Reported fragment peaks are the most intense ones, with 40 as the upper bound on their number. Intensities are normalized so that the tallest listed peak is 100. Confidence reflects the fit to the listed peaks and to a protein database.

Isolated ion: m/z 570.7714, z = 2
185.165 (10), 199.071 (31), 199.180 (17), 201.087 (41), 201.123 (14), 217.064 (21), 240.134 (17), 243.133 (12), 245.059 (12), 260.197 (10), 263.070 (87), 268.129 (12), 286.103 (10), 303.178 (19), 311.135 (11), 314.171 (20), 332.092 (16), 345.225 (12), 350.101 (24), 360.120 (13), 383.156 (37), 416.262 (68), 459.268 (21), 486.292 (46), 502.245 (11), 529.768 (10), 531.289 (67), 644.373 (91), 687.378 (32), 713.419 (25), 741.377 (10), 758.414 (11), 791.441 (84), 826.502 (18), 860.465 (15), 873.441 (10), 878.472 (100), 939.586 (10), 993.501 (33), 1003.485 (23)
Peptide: M[Oxidation]DSFLDIQR, 99%
Formula: C48H77N13O17S | Intensity explained: 58% | Cleavages seen: 7 of 8 | From protein: Hydrolase, alpha/beta hydrolase fold family (CT0947, Q8KDU7) | Species: Chlorobaculum tepidum | Stretches of unproven order: Q8-R9
Assignments:
| m/z | ion |
|---|---|
| 199.071 | b2-64 |
| 245.059 | b2-18 |
| 263.070 | b2 |
| 286.103 | b3-64 |
| 303.178 | y2 |
| 332.092 | b3-18 |
| 350.101 | b3 |
| 416.262 | y3 |
| 531.289 | y4 |
| 644.373 | y5 |
| 791.441 | y6 |
| 860.465 | y7-18 |
| 878.472 | y7 |
| 993.501 | y8 |

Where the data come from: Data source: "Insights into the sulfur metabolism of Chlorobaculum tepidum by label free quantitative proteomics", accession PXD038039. Derived from Chlorobaculum tepidum TLS. The peptides come from proteins digested with trypsin. For these spectra the fragmentation method was HCD.